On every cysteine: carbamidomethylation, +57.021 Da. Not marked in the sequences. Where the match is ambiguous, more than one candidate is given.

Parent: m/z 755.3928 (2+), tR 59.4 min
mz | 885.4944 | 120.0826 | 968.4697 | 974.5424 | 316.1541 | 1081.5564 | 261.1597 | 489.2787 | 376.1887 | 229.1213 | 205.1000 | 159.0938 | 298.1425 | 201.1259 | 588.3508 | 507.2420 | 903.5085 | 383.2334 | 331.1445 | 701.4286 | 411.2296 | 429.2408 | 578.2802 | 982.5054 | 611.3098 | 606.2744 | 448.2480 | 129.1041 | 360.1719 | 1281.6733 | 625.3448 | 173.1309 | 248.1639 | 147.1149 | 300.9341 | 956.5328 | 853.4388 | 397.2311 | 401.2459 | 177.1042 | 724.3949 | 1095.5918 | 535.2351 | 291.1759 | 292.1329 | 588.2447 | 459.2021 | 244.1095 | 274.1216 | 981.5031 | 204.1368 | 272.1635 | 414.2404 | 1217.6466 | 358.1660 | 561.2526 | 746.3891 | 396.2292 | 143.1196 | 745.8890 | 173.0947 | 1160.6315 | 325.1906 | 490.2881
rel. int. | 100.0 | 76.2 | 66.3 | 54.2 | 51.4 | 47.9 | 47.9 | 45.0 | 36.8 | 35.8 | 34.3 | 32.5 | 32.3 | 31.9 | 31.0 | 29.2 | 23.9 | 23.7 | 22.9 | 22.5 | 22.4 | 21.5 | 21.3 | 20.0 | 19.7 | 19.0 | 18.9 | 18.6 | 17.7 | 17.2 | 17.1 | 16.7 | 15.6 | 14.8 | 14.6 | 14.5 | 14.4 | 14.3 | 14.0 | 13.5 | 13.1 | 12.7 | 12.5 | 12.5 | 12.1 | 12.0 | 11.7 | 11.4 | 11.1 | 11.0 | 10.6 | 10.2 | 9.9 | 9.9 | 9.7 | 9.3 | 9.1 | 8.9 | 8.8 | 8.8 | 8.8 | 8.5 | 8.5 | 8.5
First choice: LDSLIDELYAETK (0.90)
Modifications: none
Molecular formula: C67H108N14O25
Error: +6.6 ppm
Bonds covered: 10 of 12
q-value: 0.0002
Protein's organism: Carnobacterium maltaromaticum
Measured neutral mass: 1508.771 Da
Fragment ions:
147.11	y1
248.16	y2
448.25	y4
611.31	y5
724.39	y6
853.44	y7
968.47	y8
1081.56	y9
1281.67	y11
229.12	b2
316.15	b3
429.24	b4
129.10	y1-H2O
298.14	b3-H2O
411.23	b4-H2O
201.13	a2
401.25	a4
746.39	precursor-H2O++
358.17	internal IDE

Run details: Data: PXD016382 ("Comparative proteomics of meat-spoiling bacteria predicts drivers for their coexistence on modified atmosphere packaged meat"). The sample: material: bacterial cells; medium: meat simulation medium; time: exponential growth phase. Enzyme used for proteolysis: trypsin. Mass spectrometer Q Exactive HF-X, fragmentation HCD.